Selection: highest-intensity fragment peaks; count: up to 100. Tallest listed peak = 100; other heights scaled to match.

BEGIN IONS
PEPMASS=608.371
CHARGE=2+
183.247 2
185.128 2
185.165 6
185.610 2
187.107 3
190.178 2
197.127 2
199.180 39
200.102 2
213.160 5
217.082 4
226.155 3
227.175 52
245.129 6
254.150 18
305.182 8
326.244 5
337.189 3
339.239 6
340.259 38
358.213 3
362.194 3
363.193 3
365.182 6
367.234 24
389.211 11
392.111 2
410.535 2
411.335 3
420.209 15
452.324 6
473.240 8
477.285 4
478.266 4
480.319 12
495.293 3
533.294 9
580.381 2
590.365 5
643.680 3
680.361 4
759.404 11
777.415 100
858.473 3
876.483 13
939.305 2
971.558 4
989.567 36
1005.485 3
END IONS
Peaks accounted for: 305.182 y3 +GTK, 420.209 y4 +N(deam), 533.294 y5 +L, 680.361 y6 +F, 777.415 y7 +P, 389.211 y7++, 876.483 y8 +V, 989.567 y9 +L, 227.175 b2 +LI, 340.259 b3 +L, 759.404 y7-H2O, 858.473 y8-H2O, 971.558 y9-H2O, 199.180 a2, 185.165 internal-LV-CO, 197.127 internal-VP, 213.160 internal-LV, 245.129 internal-PF, 326.244 internal-ILV, 358.213 internal-PFL, 473.240 internal-PFLN(deam)
Top candidate: LILVPFLN(deam)GTK, 99%
PTMs: deamidation on N8 | Molecular formula: C59H98N12O15 | Calculated monoisotopic mass: 1214.7275 Da | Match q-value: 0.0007 | Taxon: Saccharomyces cerevisiae

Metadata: Sample source (organism): Saccharomyces cerevisiae. The study asks whether structural motifs in yeast nucleoporins drive co-translational assembly of nuclear pore subcomplexes. Quantitative mass spectrometry of StrepII-tagged Nsp1 pull-downs compared complex composition between Nup57 wild-type and Nup57 mutant strains (alpha-beta domain deletion and CCS1 chimeras with Nup82). Sample details: material: affinity pull-down eluate. Proteolytic enzyme: trypsin. Spectrometer: Orbitrap Fusion Lumos. Fragment m/z values are singly charged equivalents where a charge could be assigned, and as recorded otherwise.